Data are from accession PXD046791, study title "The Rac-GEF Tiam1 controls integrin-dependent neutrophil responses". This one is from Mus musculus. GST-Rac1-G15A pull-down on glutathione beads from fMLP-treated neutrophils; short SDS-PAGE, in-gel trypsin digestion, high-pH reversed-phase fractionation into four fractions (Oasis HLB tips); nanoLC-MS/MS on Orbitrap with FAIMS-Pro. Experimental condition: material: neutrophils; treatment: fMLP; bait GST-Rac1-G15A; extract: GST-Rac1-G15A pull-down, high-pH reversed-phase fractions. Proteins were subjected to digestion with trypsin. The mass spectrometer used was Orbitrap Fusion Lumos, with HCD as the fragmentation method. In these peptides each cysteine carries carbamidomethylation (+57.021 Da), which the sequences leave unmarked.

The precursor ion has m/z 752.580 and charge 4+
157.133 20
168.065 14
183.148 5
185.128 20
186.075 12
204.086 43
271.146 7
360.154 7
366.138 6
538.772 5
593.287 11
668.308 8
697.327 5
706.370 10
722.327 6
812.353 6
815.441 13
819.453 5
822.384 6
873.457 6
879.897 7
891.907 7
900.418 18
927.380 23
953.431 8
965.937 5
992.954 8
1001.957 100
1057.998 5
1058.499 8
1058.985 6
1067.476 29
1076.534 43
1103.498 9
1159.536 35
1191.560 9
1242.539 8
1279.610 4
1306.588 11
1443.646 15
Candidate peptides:
1) ALMPFDSLHDDPCLLTN(HexNAc2Hex3)R (fairly confident, 90%)
Calculated mass: 3006.3097 Da | Matched intensity: 38% | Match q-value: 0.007 | From protein: Myeloperoxidase (Mpo, P11247) | Protein positions: 349-366 | Measured neutral mass: 3006.291 Da | Order not shown by the fragments: A1-L2, P4-D11, P12-R18
Assigned peaks:
873.457: y7
900.418: y15^2+
965.937: y16^2+
185.128: b2
1242.539: b11
891.907: y15-NH3^2+
157.133: a2
168.065: oxonium HexNAc-2H2O
186.075: oxonium HexNAc-H2O
204.086: oxonium HexNAc
366.138: oxonium HexHexNAc
1057.998: Y0^2+
1159.536: Y1^2+
360.154: PFD internal
697.327: PFDSLH internal
1058.499: Y0^2+ isotope